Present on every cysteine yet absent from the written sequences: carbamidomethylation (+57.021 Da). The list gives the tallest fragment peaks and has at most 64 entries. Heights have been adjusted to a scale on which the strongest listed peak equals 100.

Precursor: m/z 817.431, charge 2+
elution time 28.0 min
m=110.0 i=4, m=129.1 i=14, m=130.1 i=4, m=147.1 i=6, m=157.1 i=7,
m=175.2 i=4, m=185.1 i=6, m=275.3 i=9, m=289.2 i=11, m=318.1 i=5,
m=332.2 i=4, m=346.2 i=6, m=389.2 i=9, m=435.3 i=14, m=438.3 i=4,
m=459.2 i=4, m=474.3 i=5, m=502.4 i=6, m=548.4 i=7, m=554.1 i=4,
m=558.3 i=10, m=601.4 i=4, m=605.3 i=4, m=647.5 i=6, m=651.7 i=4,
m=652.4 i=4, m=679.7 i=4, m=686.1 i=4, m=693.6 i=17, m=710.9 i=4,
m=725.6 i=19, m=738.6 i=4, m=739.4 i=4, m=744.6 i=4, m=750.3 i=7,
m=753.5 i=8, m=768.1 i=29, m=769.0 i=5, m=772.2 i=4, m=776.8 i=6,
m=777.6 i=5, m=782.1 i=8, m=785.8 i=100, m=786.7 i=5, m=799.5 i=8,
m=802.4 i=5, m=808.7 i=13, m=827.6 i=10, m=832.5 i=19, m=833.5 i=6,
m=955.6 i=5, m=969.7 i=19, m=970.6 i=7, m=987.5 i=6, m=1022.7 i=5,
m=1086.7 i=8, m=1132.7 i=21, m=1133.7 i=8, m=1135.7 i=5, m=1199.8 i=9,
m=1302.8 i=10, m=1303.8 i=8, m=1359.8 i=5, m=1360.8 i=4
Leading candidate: ALM(+15.99)GLYHGQVLCKK 99%
Modified residues: oxidation on M3
Monoisotopic mass: 1632.8480 Da
Explained intensity: 41%
Bonds covered: 12 of 13
Order taken from the database: G8-Q9
Fragment matches: 147.1 y1+; 275.3 y2+; 435.3 y3+; 548.4 y4+; 832.5 y7+; 969.7 y8+; 1132.7 y9+; 1302.8 y11+; 725.6 y12++; 782.1 y13++; 185.1 b2+; 332.2 b3+; 389.2 b4+; 502.4 b5+; 802.4 b7+; 987.5 b9+; 1086.7 b10+; 1199.8 b11+; 1359.8 b12+; 474.3 a5+; 808.7 parent-H2O++; 110.0 imm(H); 833.5 y7+ 13C; 1133.7 y9+ 13C; 1303.8 y11+ 13C; 1360.8 b12+ 13C

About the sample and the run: Protein cleavage by trypsin. Instrument of acquisition: Orbitrap Eclipse. The fragment scans are low resolution (about ±0.5 m/z).